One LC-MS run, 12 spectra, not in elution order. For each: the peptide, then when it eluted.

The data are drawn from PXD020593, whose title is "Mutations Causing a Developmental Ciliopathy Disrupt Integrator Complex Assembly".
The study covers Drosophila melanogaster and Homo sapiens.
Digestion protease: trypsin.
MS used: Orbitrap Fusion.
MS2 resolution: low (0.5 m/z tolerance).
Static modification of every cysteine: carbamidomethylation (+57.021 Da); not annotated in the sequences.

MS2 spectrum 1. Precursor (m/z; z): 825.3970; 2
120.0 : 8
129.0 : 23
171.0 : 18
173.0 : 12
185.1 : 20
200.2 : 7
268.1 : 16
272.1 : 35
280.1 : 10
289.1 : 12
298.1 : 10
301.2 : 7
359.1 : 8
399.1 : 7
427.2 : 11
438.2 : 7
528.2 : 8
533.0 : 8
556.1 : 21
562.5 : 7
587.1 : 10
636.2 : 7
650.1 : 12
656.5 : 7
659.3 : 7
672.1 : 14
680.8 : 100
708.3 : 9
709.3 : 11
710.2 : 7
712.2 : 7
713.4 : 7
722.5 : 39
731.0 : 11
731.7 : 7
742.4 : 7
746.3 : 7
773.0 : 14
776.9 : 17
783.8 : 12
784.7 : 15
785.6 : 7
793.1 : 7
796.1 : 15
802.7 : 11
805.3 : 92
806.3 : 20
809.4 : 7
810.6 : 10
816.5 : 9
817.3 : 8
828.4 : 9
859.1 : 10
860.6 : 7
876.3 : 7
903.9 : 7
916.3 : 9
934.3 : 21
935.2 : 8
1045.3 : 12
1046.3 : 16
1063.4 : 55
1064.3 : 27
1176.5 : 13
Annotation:
y(3) +AAK 289.1
y(8) 708.3
y(9) +P 805.3
y(10) +E 934.3
y(11) +E 1063.4
y(12) +I 1176.5
y(14)++ +PS 680.8
b(6) 587.1
y(1)-H2O 129.0
y(2)-H2O 200.2
y(10)-H2O 916.3
y(11)-NH3 1046.3
y(15)-H2O++ 722.5
y(16)-H2O++ 773.0
b(2)-H2O 171.0
a(4) 359.1
b(3)-H2O or y(3)-NH3 272.1
p-H2O++ 816.5
y(9) isotope 806.3
y(10) isotope 935.2
y(11) isotope 1064.3
Proposed sequence: STTPSIEEPSSSSAAAK (firm, 99%)
Eluted at 14.3 min

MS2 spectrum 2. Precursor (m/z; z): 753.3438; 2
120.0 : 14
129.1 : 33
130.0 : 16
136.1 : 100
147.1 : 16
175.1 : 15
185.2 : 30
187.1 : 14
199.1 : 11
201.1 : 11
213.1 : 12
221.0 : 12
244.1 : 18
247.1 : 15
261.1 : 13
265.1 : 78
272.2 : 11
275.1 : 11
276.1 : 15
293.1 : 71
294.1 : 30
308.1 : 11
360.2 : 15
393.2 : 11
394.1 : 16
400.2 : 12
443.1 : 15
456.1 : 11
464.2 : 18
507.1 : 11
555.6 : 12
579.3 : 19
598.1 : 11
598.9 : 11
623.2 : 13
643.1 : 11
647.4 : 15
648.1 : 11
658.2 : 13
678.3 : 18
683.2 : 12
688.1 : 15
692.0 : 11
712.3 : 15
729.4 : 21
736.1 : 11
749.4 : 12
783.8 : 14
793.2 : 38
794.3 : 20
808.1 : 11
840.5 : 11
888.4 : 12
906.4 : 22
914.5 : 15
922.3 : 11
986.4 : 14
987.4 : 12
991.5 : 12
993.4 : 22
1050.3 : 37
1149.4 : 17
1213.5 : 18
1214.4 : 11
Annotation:
y(1) +K 147.1
y(2) +M(+15.99) 294.1
y(3) +V 393.2
y(4) +A 464.2
y(5) +D 579.3
y(6) +V 678.3
y(7) +D 793.2
y(8) +I 906.4
y(9) +S 993.4
y(10) +G 1050.3
y(11) +Y 1213.5
b(2) +YE 293.1
b(3) +Y 456.1
y(1)-H2O 129.1
y(8)-H2O 888.4
a(2) 265.1
y(2)-H2O or b(2)-NH3 276.1
y(7) isotope 794.3
y(11) isotope 1214.4
Proposed sequence: YEYGSIDVDAVM(+15.99)K (firm, 99%)
Eluted at 21.8 min

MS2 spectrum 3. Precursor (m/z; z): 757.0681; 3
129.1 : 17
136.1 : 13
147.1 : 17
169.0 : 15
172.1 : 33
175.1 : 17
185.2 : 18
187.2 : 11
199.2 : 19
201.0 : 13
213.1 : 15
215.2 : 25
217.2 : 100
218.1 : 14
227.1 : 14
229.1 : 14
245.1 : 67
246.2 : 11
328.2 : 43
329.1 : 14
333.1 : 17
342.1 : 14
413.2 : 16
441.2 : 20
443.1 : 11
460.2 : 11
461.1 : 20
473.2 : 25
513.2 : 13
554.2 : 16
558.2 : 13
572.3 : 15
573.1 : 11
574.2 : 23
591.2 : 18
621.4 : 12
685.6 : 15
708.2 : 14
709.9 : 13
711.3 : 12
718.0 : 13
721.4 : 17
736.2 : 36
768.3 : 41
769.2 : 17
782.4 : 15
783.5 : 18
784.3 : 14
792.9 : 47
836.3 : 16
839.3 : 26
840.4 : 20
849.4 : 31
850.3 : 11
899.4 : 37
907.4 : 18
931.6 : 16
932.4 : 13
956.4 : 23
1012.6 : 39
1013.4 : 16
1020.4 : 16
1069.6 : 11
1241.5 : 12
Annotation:
y(1) +K 147.1
y(3) +SV 333.1
y(4) +Q 461.1
y(5) +L 574.2
y(6) +H 711.3
y(7) +G 768.3
y(11) 1241.5
y(11)++ 621.4
y(13)++ +TE 736.2
y(14)++ +L 792.9
y(15)++ +L 849.4
y(17)++ +DV 956.4
y(19)++ +LL 1069.6
b(2) +ML 245.1
b(4) +LD 473.2
b(5) +V 572.3
y(2)-NH3 229.1
y(4)-H2O 443.1
b(2)-H2O 227.1
b(5)-H2O 554.2
a(2) 217.2
y(12)++ or b(12)++ 685.6
y(8) or b(8) 899.4
b(18)++ or y(9) 1012.6
y(7) isotope 769.2
Proposed sequence: MLLDVLLTENDLMGHLQSVK (firm, 99%)
Eluted at 35.8 min

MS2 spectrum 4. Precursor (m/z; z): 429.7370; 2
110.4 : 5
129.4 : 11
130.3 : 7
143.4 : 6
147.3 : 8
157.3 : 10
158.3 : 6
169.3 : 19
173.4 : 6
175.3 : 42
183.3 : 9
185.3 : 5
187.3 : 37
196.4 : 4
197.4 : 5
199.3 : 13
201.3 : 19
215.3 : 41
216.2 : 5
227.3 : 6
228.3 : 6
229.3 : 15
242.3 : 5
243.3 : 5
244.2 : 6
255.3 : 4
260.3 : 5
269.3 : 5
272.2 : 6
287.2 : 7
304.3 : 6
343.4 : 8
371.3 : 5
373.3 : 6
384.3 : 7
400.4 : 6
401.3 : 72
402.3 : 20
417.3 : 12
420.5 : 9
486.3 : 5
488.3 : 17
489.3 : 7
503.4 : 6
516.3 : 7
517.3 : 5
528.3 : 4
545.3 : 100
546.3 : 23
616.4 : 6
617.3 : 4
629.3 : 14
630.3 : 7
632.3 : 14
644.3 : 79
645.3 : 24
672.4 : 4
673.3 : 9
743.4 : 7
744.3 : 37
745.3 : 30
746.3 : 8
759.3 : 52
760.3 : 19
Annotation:
y(1) +R 175.3
y(2) +E 304.3
y(3) +L 417.3
y(4) +A 488.3
y(5) +G 545.3
y(6) +V 644.3
y(7) +D 759.3
b(2) +VD 215.3
y(2)-NH3 287.2
y(5)-NH3 528.3
a(2) 187.3
p-H2O++ 420.5
y(4) isotope 489.3
y(5) isotope 546.3
y(6) isotope 645.3
y(7) isotope 760.3
Proposed sequence: VDVGALER (firm, 99%)
Eluted at 16.3 min

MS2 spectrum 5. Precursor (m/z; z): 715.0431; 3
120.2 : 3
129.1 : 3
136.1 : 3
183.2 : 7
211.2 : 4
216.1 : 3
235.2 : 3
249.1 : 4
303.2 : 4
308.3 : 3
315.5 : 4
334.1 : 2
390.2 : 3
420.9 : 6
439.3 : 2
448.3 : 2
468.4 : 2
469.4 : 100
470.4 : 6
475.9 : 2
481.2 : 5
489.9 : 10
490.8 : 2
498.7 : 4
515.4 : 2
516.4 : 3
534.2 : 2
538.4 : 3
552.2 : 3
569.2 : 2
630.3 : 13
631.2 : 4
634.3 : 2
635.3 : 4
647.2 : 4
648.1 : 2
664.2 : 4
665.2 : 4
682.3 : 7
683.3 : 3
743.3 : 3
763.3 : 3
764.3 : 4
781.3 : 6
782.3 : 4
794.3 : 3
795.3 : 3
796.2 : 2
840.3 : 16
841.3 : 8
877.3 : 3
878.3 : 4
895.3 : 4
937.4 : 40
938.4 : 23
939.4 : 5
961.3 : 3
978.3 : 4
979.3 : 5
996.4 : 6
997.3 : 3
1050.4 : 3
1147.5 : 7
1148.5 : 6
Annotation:
y(2) +QR 303.2
y(5) +PTE 630.3
y(6) +L 743.3
y(7) +P 840.3
y(8) +P 937.4
y(8)++ 469.4
y(9) +L 1050.4
y(10) +P 1147.5
b(5) 569.2
b(6) +I 682.3
b(7) +V 781.3
b(8) +N 895.3
b(9) +T 996.4
b(9)++ 498.7
b(5)-NH3 552.2
b(6)-H2O 664.2
b(7)-H2O 763.3
b(7)-NH3 764.3
b(8)-H2O 877.3
b(8)-NH3 878.3
b(9)-H2O++ 489.9
y(5) isotope 631.2
b(6) isotope 683.3
b(7) isotope 782.3
y(7) isotope 841.3
y(8) isotope 938.4
b(9) isotope 997.3
Proposed sequence: QHSESIVNTPLPPLPTEQR (firm, 99%)
Eluted at 23.2 min

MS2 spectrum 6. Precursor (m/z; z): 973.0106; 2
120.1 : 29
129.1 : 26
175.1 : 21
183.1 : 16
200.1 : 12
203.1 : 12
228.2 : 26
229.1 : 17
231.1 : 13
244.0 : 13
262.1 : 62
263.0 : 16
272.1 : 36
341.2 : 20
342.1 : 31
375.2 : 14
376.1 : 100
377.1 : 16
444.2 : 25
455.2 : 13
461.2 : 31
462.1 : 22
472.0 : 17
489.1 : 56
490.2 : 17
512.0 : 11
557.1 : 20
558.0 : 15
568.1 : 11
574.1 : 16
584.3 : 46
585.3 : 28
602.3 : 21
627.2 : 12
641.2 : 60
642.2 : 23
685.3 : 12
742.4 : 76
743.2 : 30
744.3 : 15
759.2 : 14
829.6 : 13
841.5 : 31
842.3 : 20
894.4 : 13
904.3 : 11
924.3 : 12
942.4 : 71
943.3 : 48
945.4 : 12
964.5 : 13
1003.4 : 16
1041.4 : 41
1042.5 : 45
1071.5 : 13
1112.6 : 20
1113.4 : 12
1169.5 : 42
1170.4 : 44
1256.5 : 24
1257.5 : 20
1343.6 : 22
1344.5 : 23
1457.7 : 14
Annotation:
y(1) +R 175.1
y(2) +P 272.1
y(5) +PSQ 584.3
y(6) +G 641.2
y(7) +T 742.4
y(8) +V 841.5
y(9) +T 942.4
y(10) +V 1041.4
y(11) +A 1112.6
y(12) +G 1169.5
y(13) +S 1256.5
y(14) +S 1343.6
b(2) +FN 262.1
b(3) +N 376.1
b(4) +L 489.1
b(5) +L 602.3
b(9) 904.3
b(10) +V 1003.4
b(2)-H2O 244.0
b(14)-NH3 1344.5
a(4) 461.2
b(4)-NH3 or y(9)++ 472.0
b(3) isotope 377.1
b(4) isotope 490.2
y(6) isotope 642.2
y(7) isotope 743.2
y(8) isotope 842.3
y(9) isotope 943.3
y(11) isotope 1113.4
y(13) isotope 1257.5
Proposed sequence: FNNLLSSGAVTVTGPSQPR (firm, 99%)
Eluted at 24.4 min

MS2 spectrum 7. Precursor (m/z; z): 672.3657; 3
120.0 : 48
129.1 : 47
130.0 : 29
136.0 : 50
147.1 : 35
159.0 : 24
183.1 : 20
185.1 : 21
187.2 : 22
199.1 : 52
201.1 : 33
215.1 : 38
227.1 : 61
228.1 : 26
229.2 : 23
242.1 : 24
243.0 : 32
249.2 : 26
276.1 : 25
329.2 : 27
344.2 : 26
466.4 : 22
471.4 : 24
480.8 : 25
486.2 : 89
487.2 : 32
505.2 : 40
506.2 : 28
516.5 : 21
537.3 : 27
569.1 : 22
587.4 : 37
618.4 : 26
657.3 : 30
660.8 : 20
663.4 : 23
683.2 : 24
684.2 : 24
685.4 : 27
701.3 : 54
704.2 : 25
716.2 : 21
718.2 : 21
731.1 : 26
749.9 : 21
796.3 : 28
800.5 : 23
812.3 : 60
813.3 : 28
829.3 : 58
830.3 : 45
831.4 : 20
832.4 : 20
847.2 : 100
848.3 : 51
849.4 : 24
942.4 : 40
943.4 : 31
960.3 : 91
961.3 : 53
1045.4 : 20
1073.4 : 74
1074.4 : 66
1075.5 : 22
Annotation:
y(1) +K 147.1
y(2) +E 276.1
y(4) +PI 486.2
y(5) +T 587.4
y(6) +N 701.3
y(7) +Q 829.3
y(8) +I 942.4
b(6) 718.2
b(7) +E 847.2
b(8) +L 960.3
b(8)++ 480.8
b(9) +L 1073.4
b(9)++ 537.3
imm F 120.0
y(4) isotope 487.2
b(7) isotope 848.3
y(8) isotope 943.4
b(8) isotope 961.3
Proposed sequence: GRFDELELLIQNTPIEK (firm, 99%)
Eluted at 31.9 min

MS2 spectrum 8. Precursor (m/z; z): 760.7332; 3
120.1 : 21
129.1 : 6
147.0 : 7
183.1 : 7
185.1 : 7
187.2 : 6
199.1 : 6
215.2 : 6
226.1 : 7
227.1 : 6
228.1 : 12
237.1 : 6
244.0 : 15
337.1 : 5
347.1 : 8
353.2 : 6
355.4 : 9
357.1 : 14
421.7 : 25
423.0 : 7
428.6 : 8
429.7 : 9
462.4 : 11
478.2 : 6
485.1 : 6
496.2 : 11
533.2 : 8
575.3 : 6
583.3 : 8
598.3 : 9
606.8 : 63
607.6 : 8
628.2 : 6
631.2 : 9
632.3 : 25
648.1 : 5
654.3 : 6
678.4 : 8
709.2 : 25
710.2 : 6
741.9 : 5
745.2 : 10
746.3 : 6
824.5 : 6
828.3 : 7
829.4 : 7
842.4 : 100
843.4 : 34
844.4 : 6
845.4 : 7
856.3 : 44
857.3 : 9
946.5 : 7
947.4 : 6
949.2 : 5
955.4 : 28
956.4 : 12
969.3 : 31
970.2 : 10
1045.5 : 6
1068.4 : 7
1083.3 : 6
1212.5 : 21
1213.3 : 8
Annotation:
y(1) +K 147.0
y(3) +SL 347.1
y(5) +LD 575.3
y(6) +G 632.3
y(7) +L 745.2
y(8) +P 842.4
y(8)++ 421.7
y(9) +L 955.4
b(2) +HV 237.1
b(6) 709.2
b(6)++ 355.4
b(7) +F 856.3
b(7)++ 428.6
b(8) +L 969.3
b(8)++ 485.1
b(9) +N 1083.3
b(10) +E 1212.5
b(10)++ 606.8
y(1)-H2O 129.1
y(8)-H2O 824.5
b(11)-H2O++ 654.3
a(7) 828.3
imm F 120.1
b(6) isotope 710.2
b(7) isotope 857.3
y(9) isotope 956.4
b(8) isotope 970.2
b(10) isotope 1213.3
Proposed sequence: HVNDENFLNELLPLGLDSLK (firm, 99%)
Eluted at 36.7 min

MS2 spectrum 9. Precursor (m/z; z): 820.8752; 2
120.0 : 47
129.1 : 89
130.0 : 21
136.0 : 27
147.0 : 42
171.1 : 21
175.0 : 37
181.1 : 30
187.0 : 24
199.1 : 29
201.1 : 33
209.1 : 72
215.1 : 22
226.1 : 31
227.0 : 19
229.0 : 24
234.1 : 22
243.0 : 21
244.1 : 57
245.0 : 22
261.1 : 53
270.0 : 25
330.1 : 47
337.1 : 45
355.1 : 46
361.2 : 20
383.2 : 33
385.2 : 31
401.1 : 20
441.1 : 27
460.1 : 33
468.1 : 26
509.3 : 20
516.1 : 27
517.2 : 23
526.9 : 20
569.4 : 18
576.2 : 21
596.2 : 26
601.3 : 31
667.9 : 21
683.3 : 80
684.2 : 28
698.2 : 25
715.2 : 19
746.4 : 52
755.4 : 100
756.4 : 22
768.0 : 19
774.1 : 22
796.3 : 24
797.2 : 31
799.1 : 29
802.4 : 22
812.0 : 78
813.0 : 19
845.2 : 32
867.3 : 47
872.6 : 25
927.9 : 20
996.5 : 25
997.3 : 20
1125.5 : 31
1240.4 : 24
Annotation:
y(1) +K 147.0
y(2) +N 261.1
y(4) +TF 509.3
y(5) +S 596.2
y(6) +S 683.3
y(7) +I 796.3
y(8) +A 867.3
y(9) +E 996.5
y(10) +E 1125.5
y(11) +D 1240.4
y(14)++ +PTA 755.4
b(2) +MP 229.0
b(3) +T 330.1
b(4) +A 401.1
b(5) +D 516.1
b(8) +EEA 845.2
y(1)-H2O 129.1
y(2)-H2O 243.0
b(4)-H2O 383.2
a(2) 201.1
p-H2O++ 812.0
imm F 120.0
y(6) isotope 684.2
Proposed sequence: MPTADEEAISSTFNK (firm, 99%)
Eluted at 21.5 min

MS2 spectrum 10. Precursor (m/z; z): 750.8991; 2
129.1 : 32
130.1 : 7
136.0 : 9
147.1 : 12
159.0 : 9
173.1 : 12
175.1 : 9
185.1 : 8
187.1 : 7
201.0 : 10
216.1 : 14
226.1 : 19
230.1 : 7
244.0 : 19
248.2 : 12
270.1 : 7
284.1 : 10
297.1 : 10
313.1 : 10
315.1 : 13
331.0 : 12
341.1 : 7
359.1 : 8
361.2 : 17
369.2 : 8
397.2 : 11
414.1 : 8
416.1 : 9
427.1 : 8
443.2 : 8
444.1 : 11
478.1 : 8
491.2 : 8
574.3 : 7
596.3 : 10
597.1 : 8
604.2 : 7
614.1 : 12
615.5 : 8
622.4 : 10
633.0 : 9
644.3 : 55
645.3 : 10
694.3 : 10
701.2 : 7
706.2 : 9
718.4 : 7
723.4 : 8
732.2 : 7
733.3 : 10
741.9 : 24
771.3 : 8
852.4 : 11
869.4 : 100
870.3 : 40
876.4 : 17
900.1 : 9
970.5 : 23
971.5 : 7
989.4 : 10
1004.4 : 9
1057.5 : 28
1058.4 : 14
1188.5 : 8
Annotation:
y(1) +K 147.1
y(2) +T 248.2
y(3) +I 361.2
y(6) +PSV 644.3
y(8) +PQ 869.4
y(9) +T 970.5
y(10) +S 1057.5
y(13)++ +SNE 694.3
b(2) +LS 201.0
b(3) +N 315.1
b(4) +E 444.1
y(1)-H2O 129.1
y(2)-H2O 230.1
y(4)-NH3 443.2
y(8)-NH3 852.4
b(3)-H2O 297.1
b(4)-NH3 427.1
b(6)-H2O 614.1
a(2) 173.1
a(4) 416.1
a(6) 604.2
a(7) 701.2
p-H2O++ 741.9
y(6) isotope 645.3
y(8) isotope 870.3
y(9) isotope 971.5
y(10) isotope 1058.4
Proposed sequence: LSNESTPQPSVITK (firm, 99%)
Eluted at 16.0 min

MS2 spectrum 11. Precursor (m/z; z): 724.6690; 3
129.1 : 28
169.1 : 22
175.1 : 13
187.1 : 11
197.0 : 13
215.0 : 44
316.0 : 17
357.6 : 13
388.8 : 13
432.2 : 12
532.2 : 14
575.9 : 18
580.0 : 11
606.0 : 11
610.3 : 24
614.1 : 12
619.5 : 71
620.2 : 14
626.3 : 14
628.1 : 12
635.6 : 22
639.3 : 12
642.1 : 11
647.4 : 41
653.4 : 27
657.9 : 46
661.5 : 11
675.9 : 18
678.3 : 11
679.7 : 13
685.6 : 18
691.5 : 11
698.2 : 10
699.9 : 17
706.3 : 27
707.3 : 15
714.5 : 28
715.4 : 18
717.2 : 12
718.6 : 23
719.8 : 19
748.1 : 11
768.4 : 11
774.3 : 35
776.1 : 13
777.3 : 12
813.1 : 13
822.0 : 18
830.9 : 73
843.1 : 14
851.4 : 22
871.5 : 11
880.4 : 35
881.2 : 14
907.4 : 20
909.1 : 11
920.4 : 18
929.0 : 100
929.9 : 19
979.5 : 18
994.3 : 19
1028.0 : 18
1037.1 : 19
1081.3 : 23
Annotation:
y(1) +R 175.1
y(6) 532.2
y(8) +SS 706.3
y(10) +SN 907.4
y(11) +S 994.3
y(15)++ 717.2
y(16)++ +N 774.3
y(17)++ +L 830.9
y(18)++ +V 880.4
y(19)++ +P 929.0
y(20)++ +T 979.5
y(21)++ +D 1037.1
b(2) +VD 215.0
b(15)-H2O++ 768.4
a(2) 187.1
y(7) or y(19)+++ 619.5
y(14)++ or y(20)+++ 653.4
y(8) isotope 707.3
Proposed sequence: VDTPVLNQSHSSSNSSGGGGER (firm, 99%)
Eluted at 12.4 min

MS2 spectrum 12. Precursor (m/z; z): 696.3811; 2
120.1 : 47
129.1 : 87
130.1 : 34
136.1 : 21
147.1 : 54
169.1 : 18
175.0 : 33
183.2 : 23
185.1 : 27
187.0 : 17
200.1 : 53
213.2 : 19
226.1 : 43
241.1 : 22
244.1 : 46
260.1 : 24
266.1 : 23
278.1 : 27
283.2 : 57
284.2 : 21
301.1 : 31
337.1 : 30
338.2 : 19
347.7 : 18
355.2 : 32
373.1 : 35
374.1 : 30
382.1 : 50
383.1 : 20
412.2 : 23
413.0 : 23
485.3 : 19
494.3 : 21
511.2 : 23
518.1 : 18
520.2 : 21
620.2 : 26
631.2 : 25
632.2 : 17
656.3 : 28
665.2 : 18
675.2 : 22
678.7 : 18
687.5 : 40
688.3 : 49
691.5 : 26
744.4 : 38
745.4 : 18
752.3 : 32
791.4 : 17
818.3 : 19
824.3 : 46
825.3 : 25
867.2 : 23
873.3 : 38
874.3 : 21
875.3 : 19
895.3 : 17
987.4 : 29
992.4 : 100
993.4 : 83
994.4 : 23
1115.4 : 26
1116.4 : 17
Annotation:
y(1) +K 147.1
y(3) +PE 373.1
y(6) +PSV 656.3
y(8) +PA 824.3
y(9) +A 895.3
y(10) +P 992.4
b(2) +QA 200.1
b(3) +T 301.1
b(7) 665.2
y(1)-H2O 129.1
b(2)-NH3 183.2
b(4)-H2O 382.1
y(3)-H2O or y(7)-H2O++ 355.2
p-H2O++ 687.5
p-NH3++ 688.3
y(8) isotope 825.3
Proposed sequence: QATVPAPAPSVPEK (firm, 99%)
Eluted at 16.7 min